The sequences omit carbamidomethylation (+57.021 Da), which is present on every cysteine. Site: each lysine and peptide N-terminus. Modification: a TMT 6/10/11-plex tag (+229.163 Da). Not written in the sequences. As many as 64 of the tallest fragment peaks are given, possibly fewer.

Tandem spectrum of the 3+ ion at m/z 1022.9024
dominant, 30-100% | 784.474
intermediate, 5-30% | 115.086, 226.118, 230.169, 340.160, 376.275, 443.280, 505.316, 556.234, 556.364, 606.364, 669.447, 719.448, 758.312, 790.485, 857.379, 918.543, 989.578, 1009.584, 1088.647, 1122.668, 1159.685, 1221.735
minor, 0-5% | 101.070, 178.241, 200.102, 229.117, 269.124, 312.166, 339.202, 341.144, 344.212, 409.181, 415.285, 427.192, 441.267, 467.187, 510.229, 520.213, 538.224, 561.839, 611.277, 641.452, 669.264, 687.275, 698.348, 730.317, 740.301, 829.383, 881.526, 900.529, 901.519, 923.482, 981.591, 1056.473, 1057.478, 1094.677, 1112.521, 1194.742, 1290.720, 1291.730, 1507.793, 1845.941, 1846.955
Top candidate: NVLLDPQLVPGGGASEMAVAQALTEK - high
Modified residues: only the fixed ones
Chemical formula: C129[13C]8H230N32[15N]2O42S
Calculated mass: 3065.6837 Da
Precursor error: +0.6 ppm
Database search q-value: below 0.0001
Species: Felis catus
Neutral mass: 3065.685 Da
Order not shown by the fragments: P10-E16
Ions assigned:
m/z 101.070: immonium Q
m/z 200.102: internal-AQ
m/z 226.118: internal-PQ
m/z 229.117: internal-LD
m/z 230.169: cleaved tag
m/z 269.124: internal-PGGG
m/z 339.202: internal-PQL
m/z 340.160: internal-PGGGA
m/z 341.144: internal-DPQ
m/z 344.212: b1
m/z 376.275: y1
m/z 415.285: a2
m/z 427.192: internal-PGGGAS
m/z 441.267: internal-VLLD
m/z 443.280: b2
m/z 505.316: y2
m/z 556.364: b3
m/z 606.364: y3
m/z 641.452: a4
m/z 669.447: b4
m/z 719.448: y4
m/z 784.474: b5
m/z 790.485: y5
m/z 881.526: b6
m/z 900.529: y6-H2O
m/z 901.519: y6-NH3
m/z 918.543: y6
m/z 923.482: y17(2+)
m/z 981.591: a7
m/z 989.578: y7
m/z 1009.584: b7
m/z 1088.647: y8
m/z 1094.677: a8
m/z 1122.668: b8
m/z 1159.685: y9
m/z 1221.735: b9
m/z 1290.720: y10
m/z 1291.730: y10 iso1
m/z 1845.941: y17
m/z 1846.955: y17 iso1

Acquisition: Sample organism: Felis catus. The peptides result from digestion with trypsin. Measurements were performed with Orbitrap Fusion Lumos as the instrument.